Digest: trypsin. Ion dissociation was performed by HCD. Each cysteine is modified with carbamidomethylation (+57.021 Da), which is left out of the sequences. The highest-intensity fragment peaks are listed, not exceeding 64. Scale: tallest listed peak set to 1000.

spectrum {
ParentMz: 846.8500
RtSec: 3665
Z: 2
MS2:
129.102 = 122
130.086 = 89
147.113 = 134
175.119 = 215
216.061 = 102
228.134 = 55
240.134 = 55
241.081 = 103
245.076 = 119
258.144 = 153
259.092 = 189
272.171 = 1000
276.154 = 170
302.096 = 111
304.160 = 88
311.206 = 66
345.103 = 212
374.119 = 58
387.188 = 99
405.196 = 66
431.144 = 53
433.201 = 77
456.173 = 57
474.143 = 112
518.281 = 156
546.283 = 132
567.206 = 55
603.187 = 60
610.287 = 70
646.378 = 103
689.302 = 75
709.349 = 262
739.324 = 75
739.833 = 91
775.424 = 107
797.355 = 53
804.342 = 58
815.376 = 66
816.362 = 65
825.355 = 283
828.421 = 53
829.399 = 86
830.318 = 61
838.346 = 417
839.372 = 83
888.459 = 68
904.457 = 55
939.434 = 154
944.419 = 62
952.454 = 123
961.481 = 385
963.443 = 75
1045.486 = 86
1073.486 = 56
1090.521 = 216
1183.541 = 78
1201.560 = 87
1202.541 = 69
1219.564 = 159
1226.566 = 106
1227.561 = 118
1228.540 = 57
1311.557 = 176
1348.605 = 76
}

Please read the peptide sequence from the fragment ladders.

The precursor sits at m/z 846.8500 with charge 2+, so the neutral mass is 1691.685 Da.

y series, C-terminal end first, starting from the mass of water plus a proton (19.018):
y1 147.113: +128.095 = K
y2 276.154: +129.041 = E
y3 405.196: +129.042 = E
y4 518.281: +113.085 = L/I
y5 646.378: +128.097 = K
y6 775.424: +129.046 = E
y7 904.457: +129.033 = E
y8 961.481: +57.024 = G
y9 1090.521: +129.040 = E
y10 1219.564: +129.043 = E
y11 1348.605: +129.041 = E
Last y ion to MH+: 344.09 = a gap, not read here

b series, N-terminal end first, starting from the mass of a proton (1.007):
b 216.061: +215.054 = a gap, not read here
b 345.103: +129.042 = E
b 474.143: +129.040 = E
b 603.187: +129.044 = E

Sequence with mass gaps: [215.054]EEEEGEEKLEEK. Each L may be isoleucine.

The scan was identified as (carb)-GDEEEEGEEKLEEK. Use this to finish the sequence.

The gap of 215.054 is (carb)-GD, calculated 215.054.
Total: 1691.701 Da calculated, 1691.685 Da from the precursor.

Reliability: high, 99%
Matched peaks:
| m/z | ion |
|---|---|
| 147.113 | y1 |
| 276.154 | y2 |
| 405.196 | y3 |
| 518.281 | y4 |
| 646.378 | y5 |
| 775.424 | y6 |
| 904.457 | y7 |
| 961.481 | y8 |
| 1090.521 | y9 |
| 1219.564 | y10 |
| 610.287 | y10^2 |
| 1348.605 | y11 |
| 739.324 | y12^2 |
| 216.061 | b2 |
| 345.103 | b3 |
| 474.143 | b4 |
| 603.187 | b5 |
| 129.102 | y1-H2O |
| 130.086 | y1-NH3 |
| 258.144 | y2-H2O |
| 387.188 | y3-H2O |
| 1073.486 | y9-NH3 |
| 1201.560 | y10-H2O |
| 1202.541 | y10-NH3 |
| 838.346 | precursor-NH3^2 |
| 374.119 | int(DEE) |